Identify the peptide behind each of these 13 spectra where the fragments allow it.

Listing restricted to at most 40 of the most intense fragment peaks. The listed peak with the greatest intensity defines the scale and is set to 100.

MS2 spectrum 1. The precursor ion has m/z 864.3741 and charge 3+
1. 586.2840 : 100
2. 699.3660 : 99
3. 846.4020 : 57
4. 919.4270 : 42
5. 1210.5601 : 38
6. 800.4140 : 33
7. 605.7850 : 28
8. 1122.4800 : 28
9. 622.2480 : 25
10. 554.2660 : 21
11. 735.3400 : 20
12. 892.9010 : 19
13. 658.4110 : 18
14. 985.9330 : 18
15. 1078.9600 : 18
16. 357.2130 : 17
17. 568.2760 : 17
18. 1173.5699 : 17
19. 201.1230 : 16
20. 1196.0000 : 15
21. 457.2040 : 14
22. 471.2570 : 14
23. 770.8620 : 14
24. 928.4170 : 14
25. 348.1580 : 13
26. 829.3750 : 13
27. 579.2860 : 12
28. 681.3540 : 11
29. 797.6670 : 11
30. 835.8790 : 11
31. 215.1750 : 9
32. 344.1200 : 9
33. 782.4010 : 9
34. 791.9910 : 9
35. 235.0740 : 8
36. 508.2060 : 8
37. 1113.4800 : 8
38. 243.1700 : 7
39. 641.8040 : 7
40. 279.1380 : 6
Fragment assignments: 579.2860 y5, 919.4270 y8 +PQD, 1210.5601 y11 +PGH, 605.7850 y11(2+), 735.3400 y14(2+) +STA, 770.8620 y15(2+) +A, 892.9010 y17(2+) +DE, 928.4170 y18(2+) +A, 985.9330 y19(2+) +N[Deamidated], 1078.9600 y21(2+) +GE, 1122.4800 y22(2+) +S, 1196.0000 y23(2+) +M[Oxidation], 797.6670 y23(3+), 201.1230 b2 +TV, 348.1580 b3 +M[Oxidation], 1113.4800 y22-H2O(2+)
Plausible peptides:
- TVM[Oxidation]SGEN[Deamidated]ADEASTAPGHPQDGSYPR (prob. 90%)

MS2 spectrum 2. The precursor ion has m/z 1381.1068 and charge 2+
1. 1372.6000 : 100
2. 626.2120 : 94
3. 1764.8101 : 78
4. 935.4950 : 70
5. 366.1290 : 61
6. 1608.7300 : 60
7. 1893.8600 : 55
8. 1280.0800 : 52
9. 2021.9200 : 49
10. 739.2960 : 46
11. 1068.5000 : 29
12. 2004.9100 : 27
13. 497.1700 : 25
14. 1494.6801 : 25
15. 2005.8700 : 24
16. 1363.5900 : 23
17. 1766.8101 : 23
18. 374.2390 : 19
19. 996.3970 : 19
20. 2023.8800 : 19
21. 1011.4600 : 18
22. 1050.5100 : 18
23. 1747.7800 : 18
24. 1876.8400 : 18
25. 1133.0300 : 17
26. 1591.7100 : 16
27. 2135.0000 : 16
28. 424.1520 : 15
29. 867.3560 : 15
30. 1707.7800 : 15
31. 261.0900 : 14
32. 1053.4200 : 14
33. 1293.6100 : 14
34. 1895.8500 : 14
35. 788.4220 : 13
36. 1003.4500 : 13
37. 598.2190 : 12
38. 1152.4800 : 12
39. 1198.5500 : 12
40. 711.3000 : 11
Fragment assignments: 374.2390 y3 +NLK, 788.4220 y6 +REE, 935.4950 y7 +F, 1050.5100 y8 +D, 1293.6100 y10 +NE, 1494.6801 y12 +NS, 1608.7300 y13 +N, 1707.7800 y14 +V, 1764.8101 y15 +G, 1893.8600 y16 +E, 2021.9200 y17 +Q, 1011.4600 y17(2+), 2135.0000 y18 +I, 366.1290 b3 +SDY, 497.1700 b4 +M, 626.2120 b5 +E, 739.2960 b6 +I, 867.3560 b7 +Q, 996.3970 b8 +E, 1053.4200 b9 +G, 1152.4800 b10 +V, 1591.7100 y13-NH3, 1747.7800 y15-NH3, 1876.8400 y16-NH3, 598.2190 a5, 711.3000 a6, 261.0900 internal-ME, 424.1520 internal-YME
Plausible peptides:
- SDYMEIQEGVNNSNEDFREENLK isolated at M+1 (prob. 99%)

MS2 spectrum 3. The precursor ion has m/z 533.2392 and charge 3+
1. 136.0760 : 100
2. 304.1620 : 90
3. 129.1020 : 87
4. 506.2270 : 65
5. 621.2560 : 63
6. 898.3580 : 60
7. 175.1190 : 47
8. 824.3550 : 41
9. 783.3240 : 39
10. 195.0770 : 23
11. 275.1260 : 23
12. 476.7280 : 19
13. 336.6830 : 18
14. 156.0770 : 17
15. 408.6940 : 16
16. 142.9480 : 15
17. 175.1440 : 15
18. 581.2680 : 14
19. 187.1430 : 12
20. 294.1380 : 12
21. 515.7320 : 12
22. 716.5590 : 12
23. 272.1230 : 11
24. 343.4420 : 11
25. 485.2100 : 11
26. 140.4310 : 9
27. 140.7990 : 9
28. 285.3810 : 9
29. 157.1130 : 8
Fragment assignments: 175.1190 y1 +R, 304.1620 y2 +E, 506.2270 y4 +SN[Deamidated], 621.2560 y5 +D, 898.3580 y7 +NY, 294.1380 b5(2+), 195.0770 b2-NH3, 581.2680 b10-H2O(2+), 275.1260 internal-HH, 136.0760 Y immonium
Plausible peptides:
- NPHHTLNYDSN[Deamidated]ER (prob. 98%)

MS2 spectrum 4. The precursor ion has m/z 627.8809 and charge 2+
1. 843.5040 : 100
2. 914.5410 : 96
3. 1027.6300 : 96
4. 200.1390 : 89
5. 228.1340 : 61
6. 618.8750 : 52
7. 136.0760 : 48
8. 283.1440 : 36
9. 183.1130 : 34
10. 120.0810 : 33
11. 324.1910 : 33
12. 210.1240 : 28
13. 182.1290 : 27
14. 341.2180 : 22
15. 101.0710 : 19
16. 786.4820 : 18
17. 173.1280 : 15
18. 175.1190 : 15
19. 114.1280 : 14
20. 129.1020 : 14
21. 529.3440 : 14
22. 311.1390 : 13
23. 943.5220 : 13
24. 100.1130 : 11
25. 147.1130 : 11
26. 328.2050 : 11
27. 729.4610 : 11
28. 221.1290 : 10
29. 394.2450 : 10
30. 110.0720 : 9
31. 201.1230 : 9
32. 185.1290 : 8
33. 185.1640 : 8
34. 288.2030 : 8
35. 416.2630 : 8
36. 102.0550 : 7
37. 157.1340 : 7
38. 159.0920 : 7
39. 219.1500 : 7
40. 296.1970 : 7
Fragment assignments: 175.1190 y1 +R, 288.2030 y2 +L, 416.2630 y3 +Q, 529.3440 y4 +L, 729.4610 y6 +TV, 786.4820 y7 +G, 843.5040 y8 +G, 914.5410 y9 +A, 1027.6300 y10 +L, 228.1340 b2 +QV, 341.2180 b3 +L, 210.1240 b2-H2O, 324.1910 b3-NH3, 394.2450 b4-H2O, 101.0710 a1, 200.1390 a2, 618.8750 prec-H2O(2+), 157.1340 internal-LA-CO, 173.1280 internal-TV-CO, 183.1130 internal-TV-H2O, 185.1290 internal-LA, 201.1230 internal-TV
Plausible peptides:
- QVLAGGTVLQLR (prob. 99%)

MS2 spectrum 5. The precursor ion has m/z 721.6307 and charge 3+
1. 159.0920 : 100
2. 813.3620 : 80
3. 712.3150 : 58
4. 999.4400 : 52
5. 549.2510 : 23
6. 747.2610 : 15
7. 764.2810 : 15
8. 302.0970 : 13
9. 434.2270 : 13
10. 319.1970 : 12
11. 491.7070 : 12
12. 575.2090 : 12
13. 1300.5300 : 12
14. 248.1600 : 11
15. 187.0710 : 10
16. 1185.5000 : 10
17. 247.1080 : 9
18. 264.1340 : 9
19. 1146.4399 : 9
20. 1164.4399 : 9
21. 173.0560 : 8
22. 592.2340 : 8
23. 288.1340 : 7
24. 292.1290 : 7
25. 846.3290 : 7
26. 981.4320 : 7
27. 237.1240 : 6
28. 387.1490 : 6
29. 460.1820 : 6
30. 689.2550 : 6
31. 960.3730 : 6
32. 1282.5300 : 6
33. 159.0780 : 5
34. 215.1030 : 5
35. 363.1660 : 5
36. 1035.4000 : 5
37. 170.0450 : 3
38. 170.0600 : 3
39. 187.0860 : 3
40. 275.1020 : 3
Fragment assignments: 248.1600 y2 +TK, 319.1970 y3 +A, 434.2270 y4 +D, 549.2510 y5 +D, 712.3150 y6 +Y, 813.3620 y7 +T, 999.4400 y8 +W, 1185.5000 y10 +GE, 1300.5300 y11 +D, 292.1290 b2 +QY, 363.1660 b3 +A, 592.2340 b5 +ND, 764.2810 b7 +N[Deamidated]G, 1035.4000 b10 +VDG, 1164.4399 b11 +E, 981.4320 y8-H2O, 491.7070 y8-NH3(2+), 1282.5300 y11-H2O, 275.1020 b2-NH3, 460.1820 b4-NH3, 575.2090 b5-NH3, 689.2550 b6-H2O, 747.2610 b7-NH3, 846.3290 b8-NH3, 960.3730 b9-H2O, 1146.4399 b11-H2O, 264.1340 a2, 159.0780 internal-GE-CO, 173.0560 internal-N[Deamidated]G, 187.0710 internal-GE, 215.1030 internal-VD, 288.1340 internal-WT, 302.0970 internal-DGE, 387.1490 internal-DN[Deamidated]GV, 159.0920 W immonium
Plausible peptides:
- QYANDN[Deamidated]GVDGEWTYDDATK (prob. 90%)

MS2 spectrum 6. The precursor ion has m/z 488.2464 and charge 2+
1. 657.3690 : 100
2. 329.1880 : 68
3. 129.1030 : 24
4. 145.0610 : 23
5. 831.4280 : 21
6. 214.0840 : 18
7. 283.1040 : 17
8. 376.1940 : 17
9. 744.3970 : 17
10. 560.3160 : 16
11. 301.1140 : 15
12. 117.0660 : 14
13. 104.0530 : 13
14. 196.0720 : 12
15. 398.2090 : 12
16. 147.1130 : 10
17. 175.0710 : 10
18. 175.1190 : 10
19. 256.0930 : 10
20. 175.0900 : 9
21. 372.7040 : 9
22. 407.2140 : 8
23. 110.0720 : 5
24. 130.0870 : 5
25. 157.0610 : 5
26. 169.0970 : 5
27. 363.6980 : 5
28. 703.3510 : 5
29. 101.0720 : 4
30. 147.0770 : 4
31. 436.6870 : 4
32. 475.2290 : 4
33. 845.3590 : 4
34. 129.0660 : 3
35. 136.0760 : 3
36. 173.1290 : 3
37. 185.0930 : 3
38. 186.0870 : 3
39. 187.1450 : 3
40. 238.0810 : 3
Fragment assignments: 175.1190 y1 +R, 376.1940 y3 +SN, 560.3160 y5 +AL, 657.3690 y6 +P, 329.1880 y6(2+), 744.3970 y7 +S, 372.7040 y7(2+), 831.4280 y8 +S, 145.0610 b2 +GS, 363.6980 y7-H2O(2+), 407.2140 y8-H2O(2+), 214.0840 b3-H2O, 301.1140 b4-H2O, 117.0660 a2, 147.0770 internal-SS-CO, 157.0610 internal-SS-H2O, 169.0970 internal-PA, 175.0710 internal-SS, 185.0930 internal-SP
Plausible peptides:
- GSSSPALSNR (prob. 99%)

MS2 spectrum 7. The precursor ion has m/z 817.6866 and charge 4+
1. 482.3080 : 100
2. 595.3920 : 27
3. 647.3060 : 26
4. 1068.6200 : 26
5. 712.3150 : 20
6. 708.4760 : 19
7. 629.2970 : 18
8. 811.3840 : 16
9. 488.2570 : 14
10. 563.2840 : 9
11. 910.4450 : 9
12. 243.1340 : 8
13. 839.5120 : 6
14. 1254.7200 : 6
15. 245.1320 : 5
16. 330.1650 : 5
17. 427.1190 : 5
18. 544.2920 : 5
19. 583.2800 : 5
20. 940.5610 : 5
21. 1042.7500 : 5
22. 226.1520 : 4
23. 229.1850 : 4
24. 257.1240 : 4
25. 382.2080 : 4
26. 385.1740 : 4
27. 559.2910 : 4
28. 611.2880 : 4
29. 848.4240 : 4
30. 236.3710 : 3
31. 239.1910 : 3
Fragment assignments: 482.3080 y4, 595.3920 y5 +L, 708.4760 y6 +L, 839.5120 y7 +M, 940.5610 y8 +T, 1068.6200 y10 +GA, 1254.7200 y12 +SV, 245.1320 b2 +LM, 647.3060 b6, 629.2970 b6-H2O, 243.1340 internal-EI, 712.3150 internal-PDEIQE
Plausible peptides:
- LMDSTVPDEIQEVVIETLSVGATMLLPPLR isolated at M+1 (prob. 90%)

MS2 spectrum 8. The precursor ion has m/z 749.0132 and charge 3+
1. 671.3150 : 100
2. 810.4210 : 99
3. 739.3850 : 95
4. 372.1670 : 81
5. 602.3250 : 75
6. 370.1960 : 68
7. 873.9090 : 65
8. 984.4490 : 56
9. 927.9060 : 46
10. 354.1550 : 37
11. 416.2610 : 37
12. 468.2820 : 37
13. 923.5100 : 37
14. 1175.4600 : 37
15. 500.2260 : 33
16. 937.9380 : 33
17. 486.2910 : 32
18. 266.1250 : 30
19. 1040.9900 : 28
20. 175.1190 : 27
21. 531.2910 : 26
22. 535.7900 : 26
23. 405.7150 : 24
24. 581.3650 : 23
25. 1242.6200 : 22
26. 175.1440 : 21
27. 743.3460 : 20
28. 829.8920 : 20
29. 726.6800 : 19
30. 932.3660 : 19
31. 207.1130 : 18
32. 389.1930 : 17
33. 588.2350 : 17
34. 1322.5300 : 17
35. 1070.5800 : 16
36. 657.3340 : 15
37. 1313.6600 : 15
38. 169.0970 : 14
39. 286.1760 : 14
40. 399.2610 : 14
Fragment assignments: 175.1190 y1 +R, 416.2610 y3 +LQ, 531.2910 y4 +D, 602.3250 y5 +A, 739.3850 y6 +H, 370.1960 y6(2+), 810.4210 y7 +A, 405.7150 y7(2+), 923.5100 y8 +L, 1070.5800 y9 +F, 535.7900 y9(2+), 1242.6200 y11 +GD, 1313.6600 y12 +A, 657.3340 y12(2+), 829.8920 y15(2+) +SEE, 372.1670 b3 +SFH, 500.2260 b4 +Q, 932.3660 b8, 1175.4600 b11 +AGD, 588.2350 b11(2+), 1322.5300 b12 +F, 354.1550 b3-H2O, 207.1130 a2, 266.1250 internal-HQ
Plausible peptides:
- SFHQSSEEAGDFLAHADLQR (prob. 99%)

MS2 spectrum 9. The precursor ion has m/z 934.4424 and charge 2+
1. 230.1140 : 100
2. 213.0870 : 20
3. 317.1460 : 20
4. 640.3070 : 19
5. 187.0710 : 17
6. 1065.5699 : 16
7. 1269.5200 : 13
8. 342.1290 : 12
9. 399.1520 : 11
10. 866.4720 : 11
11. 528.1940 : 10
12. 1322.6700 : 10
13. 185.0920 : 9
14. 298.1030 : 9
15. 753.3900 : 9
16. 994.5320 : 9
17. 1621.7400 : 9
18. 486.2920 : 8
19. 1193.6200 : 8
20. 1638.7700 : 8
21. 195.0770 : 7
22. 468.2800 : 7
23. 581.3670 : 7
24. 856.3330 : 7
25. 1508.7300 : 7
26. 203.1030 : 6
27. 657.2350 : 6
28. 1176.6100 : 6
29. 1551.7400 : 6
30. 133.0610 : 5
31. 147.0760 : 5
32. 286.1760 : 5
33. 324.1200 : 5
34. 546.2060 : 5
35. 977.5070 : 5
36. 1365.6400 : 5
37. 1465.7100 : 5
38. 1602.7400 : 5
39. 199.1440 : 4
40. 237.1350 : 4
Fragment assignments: 133.0610 y1 +N, 230.1140 y2 +P, 317.1460 y3 +S, 640.3070 y6 +HVS, 753.3900 y7 +L, 866.4720 y8 +L, 994.5320 y9 +Q, 1065.5699 y10 +A, 1193.6200 y11 +Q, 1322.6700 y12 +E, 1508.7300 y14 +GE, 546.2060 b5, 1365.6400 b12, 1551.7400 b14 +VS, 1638.7700 b15 +S, 977.5070 y9-NH3, 1176.6100 y11-NH3, 213.0870 b2-H2O, 342.1290 b3-H2O, 399.1520 b4-H2O, 528.1940 b5-H2O, 657.2350 b6-H2O, 856.3330 b8-H2O, 1621.7400 b15-NH3, 203.1030 a2, 185.0920 internal-SP, 187.0710 internal-EG, 237.1350 internal-HV
Plausible peptides:
- ETEGEEQAQLLHVSSPN (prob. 90%)

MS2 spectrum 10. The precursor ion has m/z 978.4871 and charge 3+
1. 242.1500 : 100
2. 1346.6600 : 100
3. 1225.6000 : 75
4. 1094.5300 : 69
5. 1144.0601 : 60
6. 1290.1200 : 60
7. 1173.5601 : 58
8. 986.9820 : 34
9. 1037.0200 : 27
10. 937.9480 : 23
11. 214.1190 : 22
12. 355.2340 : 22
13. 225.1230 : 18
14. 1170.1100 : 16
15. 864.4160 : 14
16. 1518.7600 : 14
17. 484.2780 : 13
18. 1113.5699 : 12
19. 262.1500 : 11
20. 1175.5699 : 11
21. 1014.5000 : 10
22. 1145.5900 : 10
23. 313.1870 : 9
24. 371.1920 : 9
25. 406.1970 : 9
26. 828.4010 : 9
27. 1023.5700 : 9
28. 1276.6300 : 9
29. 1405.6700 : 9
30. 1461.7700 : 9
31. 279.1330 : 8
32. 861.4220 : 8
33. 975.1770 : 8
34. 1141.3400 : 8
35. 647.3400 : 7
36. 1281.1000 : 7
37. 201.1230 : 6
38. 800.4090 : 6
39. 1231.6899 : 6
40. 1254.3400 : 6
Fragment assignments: 1173.5601 y10, 864.4160 y15(2+), 937.9480 y16(2+) +F, 1094.5300 y19(2+) +DVV, 1144.0601 y20(2+) +V, 1225.6000 y21(2+) +Y, 1290.1200 y22(2+) +E, 1346.6600 y23(2+) +L, 242.1500 b2 +LQ, 355.2340 b3 +L, 484.2780 b4 +E, 647.3400 b5 +Y, 861.4220 b7 +VD, 1037.0200 b18(2+), 1281.1000 y22-H2O(2+), 225.1230 b2-NH3, 201.1230 internal-TV, 371.1920 internal-QLE, 406.1970 internal-LEY
Plausible peptides:
- LQLEYVDVVFAN[Deamidated]RPDPNTPMEETVR (prob. 75%)

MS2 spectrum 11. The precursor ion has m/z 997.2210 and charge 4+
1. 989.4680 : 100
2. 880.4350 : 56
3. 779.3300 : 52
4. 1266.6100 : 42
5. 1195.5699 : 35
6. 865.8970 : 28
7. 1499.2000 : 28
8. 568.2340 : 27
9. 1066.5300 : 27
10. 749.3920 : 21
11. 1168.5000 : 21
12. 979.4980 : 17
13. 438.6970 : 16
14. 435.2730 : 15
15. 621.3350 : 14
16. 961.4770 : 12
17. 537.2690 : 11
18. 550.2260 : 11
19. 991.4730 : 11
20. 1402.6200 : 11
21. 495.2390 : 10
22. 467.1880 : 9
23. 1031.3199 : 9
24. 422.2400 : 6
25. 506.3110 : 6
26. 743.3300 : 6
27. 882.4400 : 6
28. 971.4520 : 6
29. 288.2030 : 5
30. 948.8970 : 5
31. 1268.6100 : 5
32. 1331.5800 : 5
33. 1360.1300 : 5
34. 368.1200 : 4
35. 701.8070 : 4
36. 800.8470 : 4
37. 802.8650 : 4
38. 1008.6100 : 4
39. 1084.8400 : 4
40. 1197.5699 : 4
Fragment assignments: 288.2030 y2 +IR, 435.2730 y3 +F, 506.3110 y4 +A, 621.3350 y5 +D, 749.3920 y6 +Q, 880.4350 y7 +M, 979.4980 y8 +V, 1066.5300 y9 +S, 1195.5699 y10 +E, 1266.6100 y11 +A, 368.1200 b3 +DHD, 467.1880 b4 +V, 568.2340 b5 +T, 779.3300 b7 +PN, 438.6970 b8(2+) +P, 989.4680 b9 +L, 495.2390 b9(2+), 1360.1300 b26(2+), 961.4770 y8-H2O, 550.2260 b5-H2O, 971.4520 b9-H2O, 422.2400 internal-PNPL, 537.2690 internal-PPVQN[Deamidated]
Plausible peptides:
- DHDVTPNPLPPVQN[Deamidated]GEASTGEYATNLAESVMQDAFIR isolated at M+1 (prob. 75%)
- DHDVTPNPLPPVQNGEASTGEYATN[Deamidated]LAESVMQDAFIR isolated at M+1 (prob. 10%)

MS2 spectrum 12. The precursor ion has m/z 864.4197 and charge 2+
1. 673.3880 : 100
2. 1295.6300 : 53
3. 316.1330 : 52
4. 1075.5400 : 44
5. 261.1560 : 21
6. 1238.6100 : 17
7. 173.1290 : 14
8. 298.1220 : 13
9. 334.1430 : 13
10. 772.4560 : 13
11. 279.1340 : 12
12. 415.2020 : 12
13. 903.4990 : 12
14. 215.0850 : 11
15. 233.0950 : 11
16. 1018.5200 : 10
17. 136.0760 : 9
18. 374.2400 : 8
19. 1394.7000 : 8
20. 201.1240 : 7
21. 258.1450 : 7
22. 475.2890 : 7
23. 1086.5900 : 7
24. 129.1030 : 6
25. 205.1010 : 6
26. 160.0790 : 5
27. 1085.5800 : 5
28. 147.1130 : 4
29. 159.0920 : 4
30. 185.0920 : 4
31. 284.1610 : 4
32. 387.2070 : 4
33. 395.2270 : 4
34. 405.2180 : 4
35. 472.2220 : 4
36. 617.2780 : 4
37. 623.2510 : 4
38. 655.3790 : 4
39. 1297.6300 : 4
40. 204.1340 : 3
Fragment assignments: 147.1130 y1 +K, 204.1340 y2 +G, 261.1560 y3 +G, 374.2400 y4 +I, 475.2890 y5 +T, 673.3880 y7 +PT, 772.4560 y8 +V, 903.4990 y9 +M, 1018.5200 y10 +D, 1075.5400 y11 +G, 1238.6100 y12 +Y, 1295.6300 y13 +G, 1394.7000 y14 +V, 233.0950 b2 +MT, 334.1430 b3 +T, 129.1030 y1-H2O, 655.3790 y7-H2O, 215.0850 b2-H2O, 316.1330 b3-H2O, 415.2020 b4-H2O, 472.2220 b5-H2O, 205.1010 a2, 173.1290 internal-TV-CO, 201.1240 internal-TV, 258.1450 internal-TVG, 136.0760 Y immonium
Plausible peptides:
- MTTVGYGDMVPTTIGGK (prob. 99%)

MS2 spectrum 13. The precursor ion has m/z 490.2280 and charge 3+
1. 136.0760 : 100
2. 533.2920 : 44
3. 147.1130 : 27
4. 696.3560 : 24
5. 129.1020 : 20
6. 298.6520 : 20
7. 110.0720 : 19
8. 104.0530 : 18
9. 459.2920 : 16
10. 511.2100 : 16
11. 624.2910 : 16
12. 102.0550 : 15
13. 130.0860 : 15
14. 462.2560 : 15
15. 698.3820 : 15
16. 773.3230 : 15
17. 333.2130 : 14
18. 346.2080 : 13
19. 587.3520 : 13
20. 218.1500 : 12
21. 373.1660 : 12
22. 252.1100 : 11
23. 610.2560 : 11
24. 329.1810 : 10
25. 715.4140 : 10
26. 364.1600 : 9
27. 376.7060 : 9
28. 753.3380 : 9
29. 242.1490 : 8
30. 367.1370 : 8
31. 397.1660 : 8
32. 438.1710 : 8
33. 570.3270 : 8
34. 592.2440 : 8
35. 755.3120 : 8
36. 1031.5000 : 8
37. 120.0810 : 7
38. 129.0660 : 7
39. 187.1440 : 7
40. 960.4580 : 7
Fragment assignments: 147.1130 y1 +K, 333.2130 y3 +SV, 462.2560 y4 +E, 533.2920 y5 +A, 696.3560 y6 +Y, 960.4580 y8 +TY, 1031.5000 y9 +A, 438.1710 b4, 610.2560 b6 +AT, 773.3230 b7 +Y, 129.1020 y1-H2O, 130.0860 y1-NH3, 592.2440 b6-H2O, 755.3120 b7-H2O, 252.1100 internal-NH, 367.1370 internal-N[Deamidated]NH, 102.0550 E immonium, 110.0720 H immonium, 136.0760 Y immonium
Plausible peptides:
- AN[Deamidated]NHATYYAESVK (prob. 55%)
- ANN[Deamidated]HATYYAESVK (prob. 40%)
Same sequence; the site is what is uncertain.

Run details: The biological material was derived from Mus musculus. The digesting enzyme was trypsin. Mass spectrometer: Q Exactive.